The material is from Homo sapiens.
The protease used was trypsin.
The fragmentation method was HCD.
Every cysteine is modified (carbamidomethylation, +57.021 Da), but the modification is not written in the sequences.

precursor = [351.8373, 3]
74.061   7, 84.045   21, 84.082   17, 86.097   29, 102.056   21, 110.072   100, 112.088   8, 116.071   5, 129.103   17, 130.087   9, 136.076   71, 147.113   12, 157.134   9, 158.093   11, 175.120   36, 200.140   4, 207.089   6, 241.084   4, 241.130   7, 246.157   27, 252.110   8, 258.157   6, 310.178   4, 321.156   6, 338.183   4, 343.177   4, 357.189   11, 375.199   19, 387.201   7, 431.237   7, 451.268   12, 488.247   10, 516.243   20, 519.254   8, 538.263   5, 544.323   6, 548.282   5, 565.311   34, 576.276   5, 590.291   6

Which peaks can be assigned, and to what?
[(74.06, "a1"), (84.05, "immonium E-H2O"), (102.06, "immonium E"), (112.09, "immonium R-NH3"), (136.08, "immonium Y"), (158.09, "y1-NH3"), (175.12, "y1"), (241.13, "b2-NH3"), (246.16, "y2"), (258.16, "b2"), (357.19, "y3-H2O"), (375.20, "y3"), (387.20, "b3"), (488.25, "a4"), (516.24, "b4"), (538.26, "y4")]

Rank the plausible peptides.
TREEYEAR
Confidence: 99%